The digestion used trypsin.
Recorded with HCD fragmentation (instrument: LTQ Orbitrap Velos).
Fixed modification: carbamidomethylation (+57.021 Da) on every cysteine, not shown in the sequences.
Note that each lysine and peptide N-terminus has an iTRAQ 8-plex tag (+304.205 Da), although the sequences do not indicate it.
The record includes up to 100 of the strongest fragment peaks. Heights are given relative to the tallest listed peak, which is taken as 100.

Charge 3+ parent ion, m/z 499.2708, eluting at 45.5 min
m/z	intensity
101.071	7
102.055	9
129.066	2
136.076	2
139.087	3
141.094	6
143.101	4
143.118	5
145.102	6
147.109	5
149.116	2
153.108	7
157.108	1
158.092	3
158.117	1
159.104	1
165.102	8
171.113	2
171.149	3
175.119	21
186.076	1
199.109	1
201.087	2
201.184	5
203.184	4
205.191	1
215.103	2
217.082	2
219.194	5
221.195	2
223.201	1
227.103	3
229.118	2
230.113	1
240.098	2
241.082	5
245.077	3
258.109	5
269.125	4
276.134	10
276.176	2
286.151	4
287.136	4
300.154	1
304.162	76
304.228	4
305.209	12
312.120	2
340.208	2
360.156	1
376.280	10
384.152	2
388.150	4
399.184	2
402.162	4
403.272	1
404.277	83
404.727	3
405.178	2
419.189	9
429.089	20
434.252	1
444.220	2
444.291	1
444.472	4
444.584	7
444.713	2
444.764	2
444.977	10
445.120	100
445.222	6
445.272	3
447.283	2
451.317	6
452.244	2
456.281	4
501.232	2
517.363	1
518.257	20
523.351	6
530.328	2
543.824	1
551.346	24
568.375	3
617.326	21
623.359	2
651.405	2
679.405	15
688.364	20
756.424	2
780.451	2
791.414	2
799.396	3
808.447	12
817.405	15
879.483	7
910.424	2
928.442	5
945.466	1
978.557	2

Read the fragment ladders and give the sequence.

The 3+ precursor ion, m/z 499.2708, has neutral mass 1494.791 Da.

y series, C-terminal residue first, counted from water plus a proton (19.018):
y1 175.119: +156.101 = R
y2 304.162: +129.043 = E
y3 419.189: +115.027 = D
y4 518.257: +99.068 = V
y5 617.326: +99.069 = V
y6 688.364: +71.038 = A
y7 817.405: +129.041 = E
y8 945.466: +128.061 = Q
How far from the last y ion to MH+? 550.33 = a gap that may be F + V, after taking off the terminal +304.21 (this step gives no order)

b ladder, read from the N-terminal end, beginning with a proton (1.007):
b1 404.277: +403.270 = V with the terminal +304.21
b2 551.346: +147.069 = F
b3 679.405: +128.059 = Q
b4 808.447: +129.042 = E
b5 879.483: +71.036 = A
b6 978.557: +99.074 = V

The peptide matched here is VFQEAVVDER; its mass is calculated as 1494.799 Da.

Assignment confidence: very strong, 99%
What each peak is:
Imm-Q: 101.071
Imm-E: 102.055
internal AV-CO: 143.118
y1-H2O: 157.108
y1-NH3: 158.092
internal AV: 171.113
y1: 175.119
internal EA: 201.087
internal VD: 215.103
internal DE-CO: 217.082
internal QE-CO: 230.113
internal QE-H2O: 240.098
internal DE: 245.077
internal QE: 258.109
internal FQ: 276.134
y2-H2O: 286.151
y2-NH3: 287.136
internal EAV: 300.154
y2: 304.162
tag ion: 305.209
y3-NH3: 402.162
b1: 404.277
internal FQE: 405.178
y3: 419.189
y4-NH3: 501.232
y4: 518.257
a2: 523.351
b2: 551.346
y5: 617.326
b3: 679.405
y6: 688.364
a4: 780.451
y7-H2O: 799.396
b4: 808.447
y7: 817.405
b5: 879.483
y8-NH3: 928.442
y8: 945.466
b6: 978.557